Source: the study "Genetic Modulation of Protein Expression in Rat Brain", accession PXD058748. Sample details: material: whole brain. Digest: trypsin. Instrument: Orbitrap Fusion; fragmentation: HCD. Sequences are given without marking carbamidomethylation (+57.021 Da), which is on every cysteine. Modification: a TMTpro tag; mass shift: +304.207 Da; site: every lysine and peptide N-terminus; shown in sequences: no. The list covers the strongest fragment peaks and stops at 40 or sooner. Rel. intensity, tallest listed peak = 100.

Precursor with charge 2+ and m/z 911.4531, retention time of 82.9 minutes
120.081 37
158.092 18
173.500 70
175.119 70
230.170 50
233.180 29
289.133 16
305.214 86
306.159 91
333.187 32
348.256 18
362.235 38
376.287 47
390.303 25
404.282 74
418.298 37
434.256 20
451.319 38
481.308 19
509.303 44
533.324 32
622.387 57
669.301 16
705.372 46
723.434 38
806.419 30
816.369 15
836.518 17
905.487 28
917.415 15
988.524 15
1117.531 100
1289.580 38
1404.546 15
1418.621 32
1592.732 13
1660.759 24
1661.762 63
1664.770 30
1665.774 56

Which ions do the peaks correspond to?
175.119 = y1 +R, 306.159 = y2 +M, 669.301 = y5 +SFE, 816.369 = y6 +F, 917.415 = y7 +T, 1117.531 = y9 +TV, 1289.580 = y11 +GD, 1418.621 = y12 +E, 404.282 = b1 +V, 533.324 = b2 +E, 705.372 = b4 +GD, 806.419 = b5 +T, 905.487 = b6 +V, 158.092 = y1-NH3, 289.133 = y2-NH3, 988.524 = b7-H2O, 376.287 = a1, 120.081 = F immonium, 305.214 = cleaved tag

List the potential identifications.
VEGDTVTFSFEMR
Certainty: 99%
Not ruled out: n/a

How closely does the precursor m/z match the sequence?
The m/z should be 911.4542 in theory, so the error is -1.3 ppm.

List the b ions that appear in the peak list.
b1, b2, b4, b5 and b6.

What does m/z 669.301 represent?
m/z: 669.301 | Ion: y5 | Description: the last 5 residues (SFEMR), charge 1+